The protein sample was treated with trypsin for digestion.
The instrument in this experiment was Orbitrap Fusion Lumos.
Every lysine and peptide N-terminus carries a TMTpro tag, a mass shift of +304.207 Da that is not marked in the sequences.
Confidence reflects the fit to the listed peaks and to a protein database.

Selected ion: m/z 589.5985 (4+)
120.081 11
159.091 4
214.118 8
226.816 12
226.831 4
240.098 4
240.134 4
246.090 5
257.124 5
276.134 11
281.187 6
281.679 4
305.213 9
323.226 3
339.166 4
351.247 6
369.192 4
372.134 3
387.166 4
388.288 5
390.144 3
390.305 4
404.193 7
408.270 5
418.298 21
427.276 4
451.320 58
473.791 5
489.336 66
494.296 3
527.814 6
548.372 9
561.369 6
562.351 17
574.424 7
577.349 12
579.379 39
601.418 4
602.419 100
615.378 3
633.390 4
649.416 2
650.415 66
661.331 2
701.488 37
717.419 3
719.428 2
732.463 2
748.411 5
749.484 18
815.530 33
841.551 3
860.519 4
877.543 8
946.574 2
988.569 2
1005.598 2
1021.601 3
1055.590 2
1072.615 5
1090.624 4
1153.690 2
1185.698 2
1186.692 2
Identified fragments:
ion	m/z
b3	602.419
y3	650.415
b2	489.336
y1	451.320
y2	579.379
b4	701.488
b5	815.530
b1	418.298
y4	749.484
y2-NH3	562.351
imm(F)	120.081
internal FQ	276.134
tag ion	305.213
internal VN	214.118
y5	877.543
a3	574.424
internal FQQ	404.193
y2-H2O	561.369
b8-H2O	1072.615
internal QQ	257.124
internal NM	246.090
a1	390.305
y2-NH3++	281.679
y5-NH3	860.519
b8	1090.624
internal NMGS	390.144
b6	946.574
y6	1005.598
y6-NH3	988.569
b9-NH3	1186.692
y4-NH3	732.463
b9-H2O	1185.698
Interpretation: IAIVNMGSLFQQVAQK, 99%
Calculated monoisotopic mass: 2354.3641 Da
Matched intensity: 80%
Residues whose order the peaks leave open: G7-S8, L9-F10